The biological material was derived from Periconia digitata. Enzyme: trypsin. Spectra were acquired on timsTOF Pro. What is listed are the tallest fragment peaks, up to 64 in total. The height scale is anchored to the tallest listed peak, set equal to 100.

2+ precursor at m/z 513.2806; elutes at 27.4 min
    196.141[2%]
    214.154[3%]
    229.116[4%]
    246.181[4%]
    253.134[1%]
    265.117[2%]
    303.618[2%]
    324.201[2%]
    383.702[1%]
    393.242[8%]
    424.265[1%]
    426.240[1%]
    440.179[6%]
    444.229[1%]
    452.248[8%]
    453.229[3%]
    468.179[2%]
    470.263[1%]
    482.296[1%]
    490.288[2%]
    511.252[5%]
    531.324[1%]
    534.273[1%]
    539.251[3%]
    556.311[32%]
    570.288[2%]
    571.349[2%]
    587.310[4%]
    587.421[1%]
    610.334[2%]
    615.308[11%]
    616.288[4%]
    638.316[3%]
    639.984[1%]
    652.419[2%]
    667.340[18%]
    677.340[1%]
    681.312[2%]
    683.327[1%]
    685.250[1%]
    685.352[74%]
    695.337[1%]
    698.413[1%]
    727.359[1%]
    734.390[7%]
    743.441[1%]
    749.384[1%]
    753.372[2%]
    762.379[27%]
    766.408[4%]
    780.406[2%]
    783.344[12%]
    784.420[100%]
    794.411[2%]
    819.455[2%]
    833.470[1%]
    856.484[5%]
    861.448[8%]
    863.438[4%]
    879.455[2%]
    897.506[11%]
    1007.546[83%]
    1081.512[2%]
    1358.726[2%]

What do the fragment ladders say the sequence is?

Precursor (2+) at m/z 513.2806: neutral mass 1024.547 Da.

Take water plus a proton (19.018) as the start and read the y series from the C-terminus:
y2 246.181: +227.163 = possibly K + V (order not shown)
y3 393.242: +147.061 = F
y4 556.311: +163.069 = Y
y5 685.352: +129.041 = E
y6 784.420: +99.068 = V
y7 897.506: +113.086 = L/I
Step from the last y ion to MH+: 128.05 = Q

The b ladder begins at 1.007 (a proton) and is read from the N-terminus:
b? 470.263: +469.256 = a gap, not read here
b? 879.455: +409.192 = a gap, not read here
MH+ less water exceeds the last b ion by 128.09, corresponding to K

Given the precursor mass, the b ion at 879.455 and the y ion at 246.181 break bonds that are 99.07 apart: V

The matching peptide is QIVEYFVK; 1024.559 Da is its calculated mass. These steps cannot tell L from I.

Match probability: 0.99
Ions assigned: 214.154: a2, 229.116: int(VE), 246.181: y2, 393.242: y3, 440.179: int(EYF), 452.248: b4-H2O, 453.229: b4-NH3, 470.263: b4, 539.251: int(VEYF), 556.311: y4, 615.308: b5-H2O, 616.288: b5-NH3, 667.340: y5-H2O, 685.352: y5, 762.379: b6-H2O, 766.408: y6-H2O, 784.420: y6, 861.448: b7-H2O, 879.455: b7, 897.506: y7